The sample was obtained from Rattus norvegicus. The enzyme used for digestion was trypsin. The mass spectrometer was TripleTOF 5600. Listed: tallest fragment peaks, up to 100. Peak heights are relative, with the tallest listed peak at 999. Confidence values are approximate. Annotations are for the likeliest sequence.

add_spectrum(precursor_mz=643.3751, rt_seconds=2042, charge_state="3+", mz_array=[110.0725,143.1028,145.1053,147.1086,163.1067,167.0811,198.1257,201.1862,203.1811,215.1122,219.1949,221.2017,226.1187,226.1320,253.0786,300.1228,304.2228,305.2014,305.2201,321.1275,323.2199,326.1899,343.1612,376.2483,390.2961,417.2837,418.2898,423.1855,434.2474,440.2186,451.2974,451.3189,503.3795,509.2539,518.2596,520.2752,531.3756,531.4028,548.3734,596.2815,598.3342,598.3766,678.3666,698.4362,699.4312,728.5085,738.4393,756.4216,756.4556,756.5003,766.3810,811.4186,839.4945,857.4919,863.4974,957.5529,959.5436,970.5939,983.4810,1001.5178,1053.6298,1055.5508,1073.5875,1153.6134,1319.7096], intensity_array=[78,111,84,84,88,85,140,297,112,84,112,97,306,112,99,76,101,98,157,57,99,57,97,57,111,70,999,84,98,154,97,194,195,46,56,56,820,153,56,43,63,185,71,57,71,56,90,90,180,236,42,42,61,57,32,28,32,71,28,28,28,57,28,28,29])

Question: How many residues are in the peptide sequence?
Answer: Residues: 12.

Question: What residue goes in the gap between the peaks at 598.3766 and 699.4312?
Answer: Gap 101.0546: threonine (T), residue mass 101.0477.

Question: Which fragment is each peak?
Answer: 418.2898: b1, 531.3756: b2, 226.1187: int PQ, 756.5003: b4, 503.3795: a2, 451.3189: y1, 598.3766: y2, 756.4556: y4, 390.2961: a1, 343.1612: int QVD, 738.4393: y4-H2O, 699.4312: y3, 970.5939: b6, 839.4945: y5-H2O, 857.4919: y5, 1055.5508: y7-H2O, 1053.6298: b7-H2O, 1073.5875: y7

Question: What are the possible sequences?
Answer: (itraq8)-LLPQVDTTGTFK(itraq8)
Chance of being right: 99%